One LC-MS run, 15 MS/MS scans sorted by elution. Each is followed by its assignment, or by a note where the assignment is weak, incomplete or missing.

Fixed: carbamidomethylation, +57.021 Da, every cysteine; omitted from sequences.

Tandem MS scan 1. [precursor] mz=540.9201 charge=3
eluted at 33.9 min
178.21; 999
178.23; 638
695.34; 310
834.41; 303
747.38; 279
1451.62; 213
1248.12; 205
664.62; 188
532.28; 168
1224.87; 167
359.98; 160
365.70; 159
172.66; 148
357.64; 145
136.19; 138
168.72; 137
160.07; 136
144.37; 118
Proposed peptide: EQVAEETSGDSK(gg)AR
Match confidence: low
Not ruled out: n/a
Precursor neutral mass: 1619.738 Da
Interpreted peaks: y6 = 747.38; y7 = 834.41

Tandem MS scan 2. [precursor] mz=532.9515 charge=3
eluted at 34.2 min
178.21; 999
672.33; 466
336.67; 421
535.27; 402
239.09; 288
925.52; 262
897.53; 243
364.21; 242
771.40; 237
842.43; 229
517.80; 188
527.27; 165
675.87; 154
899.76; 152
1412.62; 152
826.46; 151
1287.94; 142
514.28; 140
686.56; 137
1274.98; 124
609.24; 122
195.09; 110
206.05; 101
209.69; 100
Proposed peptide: RNEK(gg)IAVHCTVR
Match confidence: high
Not ruled out: n/a
Cleavages seen: 4 of 11
From protein: Large ribosomal subunit protein uL5 (RPL11, P62913)
Precursor neutral mass: 1595.833 Da
Residues whose order the peaks leave open: R1-I5, C9-R12
Interpreted peaks: y4 = 535.27; y5 = 672.33; y5++ = 336.67; y6 = 771.40; y7 = 842.43; b6 = 826.46; b7 = 925.52; a7 = 897.53; parent-NH3+++ = 527.27

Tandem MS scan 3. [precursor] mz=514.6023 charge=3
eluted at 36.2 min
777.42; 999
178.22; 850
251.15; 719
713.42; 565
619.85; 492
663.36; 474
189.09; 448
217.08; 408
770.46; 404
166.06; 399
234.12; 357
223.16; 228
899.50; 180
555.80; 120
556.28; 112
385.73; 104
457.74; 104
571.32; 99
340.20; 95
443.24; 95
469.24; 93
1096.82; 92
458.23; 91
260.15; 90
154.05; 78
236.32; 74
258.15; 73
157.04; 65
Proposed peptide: SESPK(gg)EPEQLRK
Match confidence: high
Not ruled out: n/a
Cleavages seen: 5 of 11
Precursor neutral mass: 1540.785 Da
Residues whose order the peaks leave open: S1-E2, P7-K12
Interpreted peaks: y6 = 770.46; y6++ = 385.73; y7 = 899.50; y8++ = 571.32; y9++ = 619.85; y10++ = 663.36; b2 = 217.08; a2 = 189.09; int. PK(gg)E = 469.24; int. ESPK(gg) = 556.28

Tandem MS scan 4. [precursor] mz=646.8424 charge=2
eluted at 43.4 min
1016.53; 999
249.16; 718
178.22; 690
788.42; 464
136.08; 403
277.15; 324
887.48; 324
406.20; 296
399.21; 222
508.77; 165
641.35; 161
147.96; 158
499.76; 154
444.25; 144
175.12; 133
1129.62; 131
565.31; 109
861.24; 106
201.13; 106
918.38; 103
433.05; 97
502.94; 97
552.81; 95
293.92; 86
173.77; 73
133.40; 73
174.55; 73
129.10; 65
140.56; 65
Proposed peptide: YIEVFK(gg)SHR
Match confidence: very high
Not ruled out: n/a
Cleavages seen: 7 of 8
From protein: Heterogeneous nuclear ribonucleoprotein F (HNRNPF, P52597)
Precursor neutral mass: 1291.670 Da
Residues whose order the peaks leave open: S7-H8
Interpreted peaks: y1 = 175.12; y3 = 399.21; y4 = 641.35; y5 = 788.42; y6 = 887.48; y6++ = 444.25; y7 = 1016.53; y7++ = 508.77; y8 = 1129.62; y8++ = 565.31; b2 = 277.15; b3 = 406.20; y7-H2O++ = 499.76; a2 = 249.16; immonium Y = 136.08

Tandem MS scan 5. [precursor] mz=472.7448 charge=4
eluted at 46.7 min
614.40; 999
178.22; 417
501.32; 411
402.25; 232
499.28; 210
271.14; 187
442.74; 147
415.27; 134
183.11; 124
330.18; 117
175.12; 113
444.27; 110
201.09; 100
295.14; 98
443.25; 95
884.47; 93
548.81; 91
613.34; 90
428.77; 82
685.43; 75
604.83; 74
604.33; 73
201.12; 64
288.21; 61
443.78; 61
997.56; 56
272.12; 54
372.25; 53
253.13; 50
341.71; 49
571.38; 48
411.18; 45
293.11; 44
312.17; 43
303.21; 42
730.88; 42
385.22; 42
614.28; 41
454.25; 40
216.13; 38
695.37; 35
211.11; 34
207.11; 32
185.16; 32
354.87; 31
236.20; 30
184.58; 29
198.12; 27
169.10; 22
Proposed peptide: EVAEAYEVLSDK(gg)HKR
Match confidence: high
Not ruled out: n/a
Cleavages seen: 7 of 14
From protein: DnaJ homolog subfamily B member 2 (DNAJB2, P25686)
Precursor neutral mass: 1886.950 Da
Residues whose order the peaks leave open: E1-Y6, S10-D11, K12-H13
Interpreted peaks: y1 = 175.12; y2 = 303.21; y4++ = 341.71; y6 = 884.47; y6++ = 442.74; y7 = 997.56; y7++ = 499.28; y8++ = 548.81; y9++ = 613.34; y9-H2O++ = 604.33; b2-H2O = 211.11; a2 = 201.12; int. AEA = 272.12; y9-H2O++ isotope = 604.83

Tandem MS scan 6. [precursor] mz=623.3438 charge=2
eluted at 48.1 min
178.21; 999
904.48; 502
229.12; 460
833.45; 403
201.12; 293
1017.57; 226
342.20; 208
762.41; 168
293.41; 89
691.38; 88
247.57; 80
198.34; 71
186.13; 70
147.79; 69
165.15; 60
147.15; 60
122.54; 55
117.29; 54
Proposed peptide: DLLAAAK(gg)TGSGK
Match confidence: moderate
Not ruled out: DLLAAAKTGSGK(gg) - very low
Too few site-determining ions to place the modification firmly.
From protein: ATP-dependent RNA helicase DDX18 (DDX18, Q9NVP1)
Precursor neutral mass: 1244.673 Da
Interpreted peaks, assuming the first: y6 = 691.38; y7 = 762.41; y8 = 833.45; y9 = 904.48; y10 = 1017.57; b2 = 229.12; b3 = 342.20; y2-H2O = 186.13; a2 = 201.12

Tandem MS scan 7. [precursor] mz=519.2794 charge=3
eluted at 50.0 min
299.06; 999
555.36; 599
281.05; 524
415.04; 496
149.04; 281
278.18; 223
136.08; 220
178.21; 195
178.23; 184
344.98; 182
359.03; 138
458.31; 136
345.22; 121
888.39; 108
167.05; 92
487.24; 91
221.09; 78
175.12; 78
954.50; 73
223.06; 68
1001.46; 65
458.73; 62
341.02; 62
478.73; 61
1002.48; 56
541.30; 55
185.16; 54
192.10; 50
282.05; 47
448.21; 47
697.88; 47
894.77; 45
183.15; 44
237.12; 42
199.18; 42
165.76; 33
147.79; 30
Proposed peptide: YTEHK(gg)DIPLGIR
Match confidence: high
Not ruled out: n/a
Cleavages seen: 5 of 11
From protein: Nuclear protein localization protein 4 homolog (NPLOC4, Q8TAT6)
Precursor neutral mass: 1554.816 Da
Residues whose order the peaks leave open: Y1-D6, G10-I11
Interpreted peaks: y1 = 175.12; y3 = 345.22; y4 = 458.31; y5 = 555.36; y5++ = 278.18; b6 = 888.39; a2 = 237.12; immonium Y = 136.08

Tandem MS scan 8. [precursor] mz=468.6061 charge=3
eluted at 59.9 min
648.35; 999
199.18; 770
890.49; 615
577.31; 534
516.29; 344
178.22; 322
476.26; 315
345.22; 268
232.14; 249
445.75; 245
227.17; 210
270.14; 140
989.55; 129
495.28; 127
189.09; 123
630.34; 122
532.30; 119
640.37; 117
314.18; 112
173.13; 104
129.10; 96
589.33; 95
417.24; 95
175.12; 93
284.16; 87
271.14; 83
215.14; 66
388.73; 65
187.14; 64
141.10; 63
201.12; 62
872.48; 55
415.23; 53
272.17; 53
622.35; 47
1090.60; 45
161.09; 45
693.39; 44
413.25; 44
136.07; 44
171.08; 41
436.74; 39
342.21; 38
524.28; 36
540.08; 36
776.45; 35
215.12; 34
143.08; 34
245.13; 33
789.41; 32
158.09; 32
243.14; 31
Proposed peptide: ILSTVK(gg)ATMLGR
Match confidence: very high
Not ruled out: n/a
Cleavages seen: 10 of 11
From protein: Vinculin (VCL, P18206)
Precursor neutral mass: 1402.796 Da
Residues whose order the peaks leave open: none
Interpreted peaks: y1 = 175.12; y2 = 232.14; y3 = 345.22; y4 = 476.26; y5 = 577.31; y6 = 648.35; y7 = 890.49; y7++ = 445.75; y8 = 989.55; y8++ = 495.28; y9 = 1090.60; y10++ = 589.33; b2 = 227.17; y1-NH3 = 158.09; y2-NH3 = 215.12; y6-H2O = 630.34; y7-H2O = 872.48; y7-H2O++ = 436.74; a2 = 199.18; int. ST-CO = 161.09; int. ST-H2O = 171.08; int. LS-CO = 173.13; int. ST = 189.09; int. LS = 201.12; int. K(gg)A = 314.18; int. VK(gg) = 342.21; int. VK(gg)A = 413.25; int. K(gg)AT = 415.23

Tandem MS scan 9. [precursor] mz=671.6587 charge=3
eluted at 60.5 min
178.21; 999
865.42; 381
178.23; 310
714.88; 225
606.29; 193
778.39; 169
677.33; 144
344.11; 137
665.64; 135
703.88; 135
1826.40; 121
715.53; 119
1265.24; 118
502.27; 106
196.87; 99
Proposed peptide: QVFDSK(gg)ESLSTAAECVK
Match confidence: high
Not ruled out: n/a
Cleavages seen: 4 of 16
From protein: Exocyst complex component 8 (EXOC8, Q8IYI6)
Precursor neutral mass: 2011.954 Da
Residues whose order the peaks leave open: Q1-L9, A13-K17
Interpreted peaks: y5 = 606.29; y6 = 677.33; y7 = 778.39; y8 = 865.42; parent-H2O+++ = 665.64

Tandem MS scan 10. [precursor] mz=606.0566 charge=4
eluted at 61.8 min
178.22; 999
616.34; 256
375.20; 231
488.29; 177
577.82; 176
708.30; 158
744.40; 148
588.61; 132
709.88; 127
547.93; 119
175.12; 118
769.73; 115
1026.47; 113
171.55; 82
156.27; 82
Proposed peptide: KTLK(gg)ATASSSAQEMEQQLAER
Match confidence: low
Not ruled out: K(gg)TLKATASSSAQEMEQQLAER - very low
Too few site-determining ions to place the modification firmly.
From protein: COP9 signalosome complex subunit 7b (COPS7B, Q9H9Q2)
Precursor neutral mass: 2420.197 Da
Interpreted peaks, assuming the first: y1 = 175.12; y3 = 375.20; y4 = 488.29; y5 = 616.34; y6 = 744.40

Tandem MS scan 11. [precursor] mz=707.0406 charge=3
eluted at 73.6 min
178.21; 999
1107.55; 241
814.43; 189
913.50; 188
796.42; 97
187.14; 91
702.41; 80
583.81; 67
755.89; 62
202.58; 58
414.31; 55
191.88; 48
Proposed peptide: MLHFLTAVVGSTCDVK(gg)VK
Match confidence: low
Not ruled out: n/a
Precursor neutral mass: 2118.100 Da
Interpreted peaks: y5 = 702.41; y9 = 1107.55; b7 = 814.43; b8 = 913.50; b7-H2O = 796.42

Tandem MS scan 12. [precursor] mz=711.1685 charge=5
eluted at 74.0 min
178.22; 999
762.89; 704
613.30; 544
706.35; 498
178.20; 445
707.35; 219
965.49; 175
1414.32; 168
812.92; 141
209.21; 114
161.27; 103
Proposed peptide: LK(gg)ETAENSLKKPVTDCVISVPSFFTDAERR
Match confidence: very low
Not ruled out: LKETAENSLKK(gg)PVTDCVISVPSFFTDAERR - very low; LKETAENSLK(gg)KPVTDCVISVPSFFTDAERR - very low
Too few site-determining ions to place the modification firmly.
Precursor neutral mass: 3550.806 Da
Interpreted peaks, assuming the first: y10++ = 613.30; y12++ = 706.35; y13++ = 762.89

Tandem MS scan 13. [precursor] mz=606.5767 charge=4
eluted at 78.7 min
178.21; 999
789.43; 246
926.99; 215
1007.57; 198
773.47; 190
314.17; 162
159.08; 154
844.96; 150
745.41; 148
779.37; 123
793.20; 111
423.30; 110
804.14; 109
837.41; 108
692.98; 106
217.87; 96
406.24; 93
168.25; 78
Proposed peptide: SAVDVVFQAQK(gg)EPHPLQFLR
Match confidence: high
Not ruled out: n/a
Cleavages seen: 5 of 19
From protein: Elongator complex protein 6 (ELP6, Q0PNE2)
Precursor neutral mass: 2422.278 Da
Residues whose order the peaks leave open: S1-A2, V3-V6, F7-Q8, A9-E12, P13-H14, P15-R20
Interpreted peaks: y6 = 773.47; y8 = 1007.57; y12++ = 789.43; y14++ = 926.99; b2 = 159.08; int. VDV = 314.17

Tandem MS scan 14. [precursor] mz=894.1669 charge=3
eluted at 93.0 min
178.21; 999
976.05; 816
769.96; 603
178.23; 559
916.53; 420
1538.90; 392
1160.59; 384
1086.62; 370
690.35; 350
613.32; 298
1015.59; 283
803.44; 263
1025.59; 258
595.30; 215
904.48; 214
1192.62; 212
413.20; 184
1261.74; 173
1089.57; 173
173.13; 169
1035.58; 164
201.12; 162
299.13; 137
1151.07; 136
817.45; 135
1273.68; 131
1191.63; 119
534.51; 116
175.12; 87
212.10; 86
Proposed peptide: SLETSLVPLSDPK(gg)LAVLITNSNVR
Match confidence: high
Not ruled out: n/a
Cleavages seen: 10 of 23
From protein: Galactokinase (GALK1, P51570)
Precursor neutral mass: 2679.479 Da
Residues whose order the peaks leave open: S1-L2, E3-L6, P8-D11, P12-L14, T19-V23
Interpreted peaks: y1 = 175.12; y6 = 690.35; y7 = 803.44; y8 = 916.53; y9 = 1015.59; y10 = 1086.62; y13 = 1538.90; y13++ = 769.96; y17++ = 976.05; y18++ = 1025.59; b2 = 201.12; b4-H2O = 413.20; b6-H2O = 613.32; a2 = 173.13

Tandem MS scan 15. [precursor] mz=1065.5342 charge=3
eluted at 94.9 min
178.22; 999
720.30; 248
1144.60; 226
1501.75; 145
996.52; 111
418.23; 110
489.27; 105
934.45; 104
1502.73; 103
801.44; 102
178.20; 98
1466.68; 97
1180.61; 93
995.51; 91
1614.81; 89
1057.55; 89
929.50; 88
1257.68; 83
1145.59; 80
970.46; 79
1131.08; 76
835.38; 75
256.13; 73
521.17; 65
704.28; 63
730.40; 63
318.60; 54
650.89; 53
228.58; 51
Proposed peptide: SPASDTYIVFGEAK(gg)IEDLSQQAQLAAAEK
Match confidence: high
Not ruled out: n/a
Cleavages seen: 13 of 28
From protein: Nascent polypeptide-associated complex subunit alpha (NACA, Q13765)
Precursor neutral mass: 3193.581 Da
Residues whose order the peaks leave open: S1-A3, S4-I8, F10-K14, E16-D17, Q23-L24, A26-K29
Interpreted peaks: y4 = 418.23; y5 = 489.27; y7 = 730.40; y8 = 801.44; y9 = 929.50; y10 = 1057.55; y11 = 1144.60; y12 = 1257.68; y14 = 1501.75; y15 = 1614.81; y20++ = 1131.08; y21++ = 1180.61; b3 = 256.13; b8 = 835.38; b9 = 934.45; b7-H2O = 704.28

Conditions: Sample: Homo sapiens. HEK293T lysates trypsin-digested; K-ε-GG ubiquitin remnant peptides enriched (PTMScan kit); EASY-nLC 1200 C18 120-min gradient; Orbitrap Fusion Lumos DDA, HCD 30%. The protease used was trypsin. How were the spectra acquired? On Orbitrap Fusion Lumos, using HCD.